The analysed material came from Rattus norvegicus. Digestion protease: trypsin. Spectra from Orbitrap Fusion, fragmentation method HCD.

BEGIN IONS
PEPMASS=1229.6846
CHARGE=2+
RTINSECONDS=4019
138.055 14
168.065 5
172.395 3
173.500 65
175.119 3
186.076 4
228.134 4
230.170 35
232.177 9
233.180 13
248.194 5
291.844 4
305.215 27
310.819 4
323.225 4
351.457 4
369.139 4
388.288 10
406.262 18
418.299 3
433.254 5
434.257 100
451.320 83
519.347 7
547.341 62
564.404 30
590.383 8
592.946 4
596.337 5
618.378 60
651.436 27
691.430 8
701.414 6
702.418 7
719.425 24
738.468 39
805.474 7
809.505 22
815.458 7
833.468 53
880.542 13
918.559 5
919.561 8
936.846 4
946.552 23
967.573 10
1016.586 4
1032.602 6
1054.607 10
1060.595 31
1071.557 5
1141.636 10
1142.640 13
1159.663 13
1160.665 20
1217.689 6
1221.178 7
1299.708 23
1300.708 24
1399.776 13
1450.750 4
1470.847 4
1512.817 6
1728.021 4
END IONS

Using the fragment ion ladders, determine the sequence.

At charge 2+, a precursor m/z of 1229.6846 gives a neutral mass of 2457.355 Da.

y series, C-terminal end first, starting from the mass of water plus a proton (19.018):
y1 451.320: +432.302 = K(+304.21)
y2 564.404: +113.084 = L/I
y3 651.436: +87.032 = S
y4 738.468: +87.032 = S
y5 809.505: +71.037 = A
y6 880.542: +71.037 = A
y7 967.573: +87.031 = S
y8 1054.607: +87.034 = S
y9 1141.636: +87.029 = S
y11 1299.708: +158.072 = a gap that could be A + S, or G + T
y13 1512.817: +213.109 = a gap that could be G + R, or N + V
Mass difference, last y ion to MH+: 945.54 = an unassigned stretch

b series from the N-terminal end, starting value H+ (1.007):
b1 434.257: +433.250 = E with the terminal +304.21
b2 547.341: +113.084 = L/I
b3 618.378: +71.037 = A
b4 719.425: +101.047 = T
b5 833.468: +114.043 = N
b6 946.552: +113.084 = L/I
b7 1060.595: +114.043 = N
b8 1159.663: +99.068 = V

That gives (tmtpro)-ELATNLNV[158.072]SSSAASSLK(tmtpro); these steps do not settle the rest. L is written for L/I.

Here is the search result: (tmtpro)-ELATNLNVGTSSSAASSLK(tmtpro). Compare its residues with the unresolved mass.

- GT: calculated 158.069, observed 158.072
The peptide's calculated mass is 2457.357 Da.

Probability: 99%
Peak assignments: [(451.320, "y1 +K(tmtpro)"), (564.404, "y2 +L"), (651.436, "y3 +S"), (738.468, "y4 +S"), (809.505, "y5 +A"), (880.542, "y6 +A"), (967.573, "y7 +S"), (1054.607, "y8 +S"), (1141.636, "y9 +S"), (1299.708, "y11 +GT"), (1512.817, "y13 +NV"), (434.257, "b1 +(tmtpro)-E"), (547.341, "b2 +L"), (618.378, "b3 +A"), (719.425, "b4 +T"), (833.468, "b5 +N"), (946.552, "b6 +L"), (1060.595, "b7 +N"), (1159.663, "b8 +V"), (701.414, "b4-H2O"), (815.458, "b5-H2O"), (1142.640, "b8-NH3"), (1300.708, "b10-NH3"), (406.262, "a1"), (519.347, "a2"), (590.383, "a3"), (691.430, "a4"), (805.474, "a5"), (918.559, "a6"), (1032.602, "a7"), (1221.178, "prec-NH3^2+"), (228.134, "internal NL"), (305.215, "whole tag")]